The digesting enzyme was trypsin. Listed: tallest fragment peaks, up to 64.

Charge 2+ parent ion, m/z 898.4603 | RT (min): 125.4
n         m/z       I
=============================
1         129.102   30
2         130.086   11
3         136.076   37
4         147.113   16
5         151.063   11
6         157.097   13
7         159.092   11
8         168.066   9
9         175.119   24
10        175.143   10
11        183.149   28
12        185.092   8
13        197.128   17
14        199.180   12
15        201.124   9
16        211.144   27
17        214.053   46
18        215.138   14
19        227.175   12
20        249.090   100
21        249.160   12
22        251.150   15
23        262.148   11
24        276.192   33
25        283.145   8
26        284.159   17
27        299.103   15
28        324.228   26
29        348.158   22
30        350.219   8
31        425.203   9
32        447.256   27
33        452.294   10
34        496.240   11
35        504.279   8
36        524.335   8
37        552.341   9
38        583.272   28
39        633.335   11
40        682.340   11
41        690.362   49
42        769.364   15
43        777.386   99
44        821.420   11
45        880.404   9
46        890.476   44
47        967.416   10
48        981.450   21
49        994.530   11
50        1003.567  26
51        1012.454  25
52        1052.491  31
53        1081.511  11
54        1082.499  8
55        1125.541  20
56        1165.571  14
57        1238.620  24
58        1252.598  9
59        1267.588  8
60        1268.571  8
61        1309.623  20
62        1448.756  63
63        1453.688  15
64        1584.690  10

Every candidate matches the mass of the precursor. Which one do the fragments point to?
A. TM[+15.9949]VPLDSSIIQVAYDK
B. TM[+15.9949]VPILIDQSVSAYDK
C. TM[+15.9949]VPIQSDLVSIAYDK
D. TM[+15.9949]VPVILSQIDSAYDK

Answer: B, TM[+15.9949]VPILIDQSVSAYDK. b and y ions that find a matching peak: 7 for A, 11 for B, 7 for C and 7 for D.

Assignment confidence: confident
Assignments: 129.10 y1-H2O, 130.09 y1-NH3, 136.08 immonium Y, 147.11 y1, 185.09 b2-CH4SO, 249.09 b2, 284.16 b3-CH4SO, 324.23 internal PIL, 348.16 b3, 425.20 y3, 496.24 y4, 552.34 internal PILID, 583.27 y5, 682.34 y6, 880.40 y8-NH3, 1012.45 y9, 1125.54 y10, 1238.62 y11, 1448.76 y13